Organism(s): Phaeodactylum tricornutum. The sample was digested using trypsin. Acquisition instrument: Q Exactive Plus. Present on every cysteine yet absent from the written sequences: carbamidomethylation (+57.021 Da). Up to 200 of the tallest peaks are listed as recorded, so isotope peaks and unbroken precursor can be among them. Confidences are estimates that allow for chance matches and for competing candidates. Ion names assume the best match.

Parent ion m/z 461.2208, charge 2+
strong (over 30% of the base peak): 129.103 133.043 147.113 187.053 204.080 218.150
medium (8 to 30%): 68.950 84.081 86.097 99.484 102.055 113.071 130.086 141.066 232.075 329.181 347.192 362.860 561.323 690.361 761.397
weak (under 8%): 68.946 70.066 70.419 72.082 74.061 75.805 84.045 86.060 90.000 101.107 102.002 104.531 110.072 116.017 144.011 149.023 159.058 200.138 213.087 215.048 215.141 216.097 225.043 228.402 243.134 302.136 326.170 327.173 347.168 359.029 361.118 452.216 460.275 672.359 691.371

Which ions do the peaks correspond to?
y1 +K	147.11
y2 +A	218.15
y3 +E	347.19
y5 +TL	561.32
y6 +E	690.36
y7 +A	761.40
b2 +CA	232.08
b3 +E	361.12
y1-H2O	129.10
y1-NH3	130.09
y2-H2O	200.14
y3-H2O	329.18
y6-H2O	672.36
a1	133.04
a2	204.08
precursor-H2O 2+	452.22
TL internal	215.14
LE internal	243.13
AET internal	302.14
Imm-T	74.06
Imm-E-H2O	84.05
Imm-K-NH3	84.08
Imm-L/I	86.10
Imm-K	101.11
Imm-E	102.06

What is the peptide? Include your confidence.
CAETLEAK 99%

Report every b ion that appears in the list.
b2 and b3.

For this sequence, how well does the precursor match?
Theoretical m/z = 461.2209, thus error = -0.3 ppm.